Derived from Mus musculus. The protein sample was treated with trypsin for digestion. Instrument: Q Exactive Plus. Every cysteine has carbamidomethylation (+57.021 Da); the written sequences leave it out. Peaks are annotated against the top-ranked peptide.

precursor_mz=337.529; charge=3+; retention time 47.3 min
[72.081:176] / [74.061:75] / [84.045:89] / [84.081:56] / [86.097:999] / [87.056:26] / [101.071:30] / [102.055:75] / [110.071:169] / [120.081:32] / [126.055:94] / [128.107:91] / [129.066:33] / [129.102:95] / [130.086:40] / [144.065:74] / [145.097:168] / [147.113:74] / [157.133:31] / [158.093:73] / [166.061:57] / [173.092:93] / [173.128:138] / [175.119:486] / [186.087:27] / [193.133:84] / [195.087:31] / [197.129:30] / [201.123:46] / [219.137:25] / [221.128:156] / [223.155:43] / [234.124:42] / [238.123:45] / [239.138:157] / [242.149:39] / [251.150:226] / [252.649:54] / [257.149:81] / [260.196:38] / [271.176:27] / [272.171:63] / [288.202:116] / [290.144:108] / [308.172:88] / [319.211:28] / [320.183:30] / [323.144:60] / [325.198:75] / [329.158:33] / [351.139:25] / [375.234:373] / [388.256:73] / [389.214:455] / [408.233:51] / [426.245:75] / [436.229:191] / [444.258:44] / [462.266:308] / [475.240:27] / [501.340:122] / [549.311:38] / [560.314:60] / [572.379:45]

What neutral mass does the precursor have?
(m/z − 1.00728) × 3 = 1009.565 Da.

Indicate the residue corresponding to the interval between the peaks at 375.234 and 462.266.
Spacing 87.032 -> serine (S), residue mass 87.032.

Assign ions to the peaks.
175.119 -> y1 | 288.202 -> y2 | 375.234 -> y3 | 462.266 -> y4 | 251.150 -> b2 | 308.172 -> b3 | 436.229 -> b4 | 549.311 -> b5 | 158.093 -> y1-NH3 | 271.176 -> y2-NH3 | 444.258 -> y4-H2O | 223.155 -> a2 | 408.233 -> a4 | 173.128 -> LS-CO internal | 186.087 -> GQ internal | 195.087 -> HG internal | 201.123 -> LS internal | 242.149 -> QL internal | 323.144 -> HGQ internal | 84.045 -> immonium Q-NH3 | 86.097 -> immonium L/I | 101.071 -> immonium Q | 110.071 -> immonium H

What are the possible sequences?
LHGQLSSLR, 0.99

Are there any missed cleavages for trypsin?
None.

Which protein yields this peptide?
Arf-GAP with GTPase, ANK repeat and PH domain-containing protein 2 (Agap2, Q3UHD9), residues 487 to 495.

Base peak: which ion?
m/z 86.097 = immonium L/I; the immonium ion of leucine or isoleucine.